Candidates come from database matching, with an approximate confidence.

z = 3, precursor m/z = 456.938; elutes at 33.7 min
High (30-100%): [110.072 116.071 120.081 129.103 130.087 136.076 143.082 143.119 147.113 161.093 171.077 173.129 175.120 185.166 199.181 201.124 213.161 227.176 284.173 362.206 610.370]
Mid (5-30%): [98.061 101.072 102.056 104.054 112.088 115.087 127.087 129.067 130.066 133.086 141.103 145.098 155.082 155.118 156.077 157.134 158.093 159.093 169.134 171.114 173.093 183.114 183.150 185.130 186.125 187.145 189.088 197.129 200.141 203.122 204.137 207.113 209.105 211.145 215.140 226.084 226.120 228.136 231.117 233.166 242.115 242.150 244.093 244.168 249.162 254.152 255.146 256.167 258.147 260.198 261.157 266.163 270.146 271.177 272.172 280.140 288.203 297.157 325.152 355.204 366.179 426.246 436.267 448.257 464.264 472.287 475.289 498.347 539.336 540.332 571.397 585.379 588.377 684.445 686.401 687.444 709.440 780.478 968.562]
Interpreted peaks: 147.11 [y1 +K]; 284.17 [y2 +H]; 355.20 [y3 +A]; 426.25 [y4 +A]; 539.34 [y5 +L]; 610.37 [y6 +A]; 709.44 [y7 +V]; 780.48 [y8 +A]; 968.56 [y10 +ST]; 189.09 [b2 +ST]; 129.10 [y1-H2O]; 130.09 [y1-NH3]; 266.16 [y2-H2O]; 171.08 [b2-H2O]; 270.15 [b3-H2O]; 161.09 [a2]; 242.15 [AVA internal]; 256.17 [ALA internal]; 280.14 [AAH internal]; 110.07 [imm. H]
Potential peptides:
* STVLSTAVALAAHK (0.99)
Matched intensity: 29%
Species: Cavia porcellus
Observed mass: 1367.792 Da

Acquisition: Species in the dataset: Rattus norvegicus and Cavia porcellus. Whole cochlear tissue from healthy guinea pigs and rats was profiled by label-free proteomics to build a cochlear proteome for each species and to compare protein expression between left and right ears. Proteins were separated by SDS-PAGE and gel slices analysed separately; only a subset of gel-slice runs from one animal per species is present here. Sample details: run type: fraction series; material: cochlea (whole tissue); health: healthy; extract: SDS-PAGE in-gel trypsin digest; fraction: gel slice 2. Cleaved with trypsin. Acquisition details: instrument Q Exactive, fragmentation HCD.